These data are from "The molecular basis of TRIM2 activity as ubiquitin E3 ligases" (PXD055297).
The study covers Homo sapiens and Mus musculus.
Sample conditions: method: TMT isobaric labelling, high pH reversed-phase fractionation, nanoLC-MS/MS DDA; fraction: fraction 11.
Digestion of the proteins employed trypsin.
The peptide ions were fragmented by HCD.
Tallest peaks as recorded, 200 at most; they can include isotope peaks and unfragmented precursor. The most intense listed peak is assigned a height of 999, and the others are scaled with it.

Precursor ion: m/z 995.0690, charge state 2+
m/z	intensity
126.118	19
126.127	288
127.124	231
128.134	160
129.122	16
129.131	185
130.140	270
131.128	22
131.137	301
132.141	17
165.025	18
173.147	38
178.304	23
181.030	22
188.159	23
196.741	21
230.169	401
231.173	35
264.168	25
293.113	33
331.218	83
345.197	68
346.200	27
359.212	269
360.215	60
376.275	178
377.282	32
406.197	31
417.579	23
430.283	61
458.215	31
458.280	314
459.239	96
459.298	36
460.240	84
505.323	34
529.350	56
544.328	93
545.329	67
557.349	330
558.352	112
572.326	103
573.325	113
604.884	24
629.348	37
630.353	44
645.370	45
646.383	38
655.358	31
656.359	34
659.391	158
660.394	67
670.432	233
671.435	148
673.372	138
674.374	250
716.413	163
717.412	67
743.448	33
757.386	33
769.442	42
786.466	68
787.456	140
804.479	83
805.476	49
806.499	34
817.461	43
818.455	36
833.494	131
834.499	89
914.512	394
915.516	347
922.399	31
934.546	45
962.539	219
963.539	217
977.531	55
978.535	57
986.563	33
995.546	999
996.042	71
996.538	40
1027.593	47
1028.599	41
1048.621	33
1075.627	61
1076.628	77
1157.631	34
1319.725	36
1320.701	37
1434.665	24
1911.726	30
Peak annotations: 376.275 -> y_1; 659.391 -> y_4; 716.413 -> y_5; 817.461 -> y_6; 914.512 -> y_7; 1027.593 -> y_8; 359.212 -> b_1; 458.280 -> b_2; 557.349 -> b_3; 670.432 -> b_4; 833.494 -> b_5; 962.539 -> b_6; 1075.627 -> b_7; 544.328 -> y_3-H2O; 331.218 -> a_1; 430.283 -> a_2; 529.350 -> a_3; 934.546 -> a_6; 986.563 -> precursor-NH3^2; 293.113 -> int(YE); 406.197 -> int(LYE); 230.169 -> cleaved tag; 126.118 -> tag reporter; 126.127 -> tag reporter; 127.124 -> tag reporter; 128.134 -> tag reporter; 129.131 -> tag reporter; 130.140 -> tag reporter; 131.137 -> tag reporter; 132.141 -> tag reporter iso1; 231.173 -> cleaved tag iso1; 360.215 -> b_1 iso1; 377.282 -> y_1 iso1; 545.329 -> y_3-H2O iso1; 558.352 -> b_3 iso1; 660.394 -> y_4 iso1; 671.435 -> b_4 iso1; 717.412 -> y_5 iso1; 834.499 -> b_5 iso1; 915.516 -> y_7 iso1; 963.539 -> b_6 iso1; 1028.599 -> y_8 iso1; 1076.628 -> b_7 iso1
Interpretation: (+229.16)-EVVLYEIPTGPGEK(+229.16) - secure
Mods: a TMT 6/10/11-plex tag on the N-terminus and a TMT 6/10/11-plex tag on K14; Monoisotopic mass: 1988.1236 Da; Backbone bonds with an ion: 11 of 13; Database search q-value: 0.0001; From protein: Valine--tRNA ligase, mitochondrial (Vars2, Q3U2A8); Position in protein: 80-93; Species: Mus musculus; Neutral mass: 1988.123 Da